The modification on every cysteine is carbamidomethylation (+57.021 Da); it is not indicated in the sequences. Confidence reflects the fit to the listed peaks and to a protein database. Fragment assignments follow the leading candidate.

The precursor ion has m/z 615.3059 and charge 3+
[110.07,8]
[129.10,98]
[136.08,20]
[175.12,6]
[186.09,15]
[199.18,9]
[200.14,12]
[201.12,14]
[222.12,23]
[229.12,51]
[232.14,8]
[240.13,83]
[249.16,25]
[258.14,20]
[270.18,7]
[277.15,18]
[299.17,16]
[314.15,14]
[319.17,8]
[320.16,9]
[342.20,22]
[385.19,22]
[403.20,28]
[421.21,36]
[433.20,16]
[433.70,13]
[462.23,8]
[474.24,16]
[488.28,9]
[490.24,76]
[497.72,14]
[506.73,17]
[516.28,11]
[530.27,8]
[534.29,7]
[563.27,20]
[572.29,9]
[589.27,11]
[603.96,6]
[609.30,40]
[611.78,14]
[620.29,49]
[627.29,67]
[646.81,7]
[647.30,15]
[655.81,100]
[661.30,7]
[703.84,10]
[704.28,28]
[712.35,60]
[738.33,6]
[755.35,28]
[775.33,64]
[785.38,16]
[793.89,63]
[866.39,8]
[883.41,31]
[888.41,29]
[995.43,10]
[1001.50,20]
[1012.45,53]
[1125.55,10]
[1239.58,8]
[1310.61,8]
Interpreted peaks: 175.12 is y1 +R; 232.14 is y2 +G; 319.17 is y3 +S; 490.24 is y5 +GN; 627.29 is y6 +H; 314.15 is y6²⁺; 755.35 is y7 +Q; 883.41 is y8 +Q; 1012.45 is y9 +E; 506.73 is y9²⁺; 1125.55 is y10 +I; 563.27 is y10²⁺; 1239.58 is y11 +N; 620.29 is y11²⁺; 1310.61 is y12 +A; 655.81 is y12²⁺; 712.35 is y13²⁺ +L; 793.89 is y14²⁺ +Y; 572.29 is y15³⁺ +K; 258.14 is b2 +EK; 421.21 is b3 +Y; 534.29 is b4 +L; 738.33 is y7-NH3; 866.39 is y8-NH3; 433.20 is y8-H2O²⁺; 433.70 is y8-NH3²⁺; 995.43 is y9-NH3; 497.72 is y9-H2O²⁺; 611.78 is y11-NH3²⁺; 646.81 is y12-H2O²⁺; 647.30 is y12-NH3²⁺; 703.84 is y13-NH3²⁺; 785.38 is y14-NH3²⁺; 240.13 is b2-H2O; 403.20 is b3-H2O; 516.28 is b4-H2O; 186.09 is AN internal; 249.16 is YL-CO internal; 277.15 is YL internal; 299.17 is LAN internal; 462.23 is YLAN internal; 110.07 is imm H; 136.08 is imm Y
Shortlist:
- EKYLANIEQQHGNSGR, 0.99
Calculated mass: 1842.8973 Da
Error: -0.8 ppm
Share of listed intensity explained: 68%
Species: Homo sapiens
Precursor neutral mass: 1842.896 Da
Residues the ladder does not order: G12-N13

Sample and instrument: The sample was obtained from Homo sapiens. Tandem mass spectra were obtained by HCD.